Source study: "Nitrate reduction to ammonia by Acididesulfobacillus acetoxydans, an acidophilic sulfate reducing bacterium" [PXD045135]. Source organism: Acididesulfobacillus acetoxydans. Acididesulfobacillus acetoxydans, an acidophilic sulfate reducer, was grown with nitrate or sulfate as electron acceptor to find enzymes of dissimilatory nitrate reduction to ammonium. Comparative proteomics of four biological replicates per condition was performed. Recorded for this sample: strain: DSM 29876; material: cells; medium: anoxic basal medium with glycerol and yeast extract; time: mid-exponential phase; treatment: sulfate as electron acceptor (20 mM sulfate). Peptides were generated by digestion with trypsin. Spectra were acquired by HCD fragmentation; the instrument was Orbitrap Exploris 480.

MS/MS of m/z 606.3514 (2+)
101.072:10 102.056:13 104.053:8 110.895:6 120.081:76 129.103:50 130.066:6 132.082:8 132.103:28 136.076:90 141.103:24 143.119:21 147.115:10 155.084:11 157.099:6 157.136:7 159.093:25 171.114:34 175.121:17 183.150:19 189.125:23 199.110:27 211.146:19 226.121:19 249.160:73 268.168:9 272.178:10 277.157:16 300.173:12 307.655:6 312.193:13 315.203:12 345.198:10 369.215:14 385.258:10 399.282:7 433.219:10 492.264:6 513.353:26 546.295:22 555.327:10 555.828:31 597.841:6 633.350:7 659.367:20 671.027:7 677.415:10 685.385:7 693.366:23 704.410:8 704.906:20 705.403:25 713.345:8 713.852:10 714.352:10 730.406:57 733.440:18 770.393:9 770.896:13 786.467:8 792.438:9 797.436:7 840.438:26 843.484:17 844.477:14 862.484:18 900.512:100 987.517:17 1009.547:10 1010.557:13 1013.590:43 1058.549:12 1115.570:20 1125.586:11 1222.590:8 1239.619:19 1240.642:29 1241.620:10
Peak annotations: y1 at 175.121; y5 at 659.367; y6 at 730.406; y7 at 843.484; y8 at 900.512; y9 at 1013.590; y10 2+ at 555.828; b2 at 199.110; b3 at 312.193; b4 at 369.215; a2 at 171.114; prec-NH3 2+ at 597.841; internal PLG at 268.168; imm(W) at 159.093
Rank 1: TPLGIALNWAR [almost certain]
Chemical formula: C56H90N16O14
Calculated mass: 1210.6822 Da
Precursor error: +5.0 ppm
Share of listed intensity explained: 28%
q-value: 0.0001
Species: Acididesulfobacillus acetoxydans
Another precursor seems to contribute: IYLWDDFEGYPLRK/3 at m/z 605.65, with y1 at 147.115; b2 at 277.157; y4 at 513.353; y6 at 733.440; y7 at 862.484; y8 at 1009.547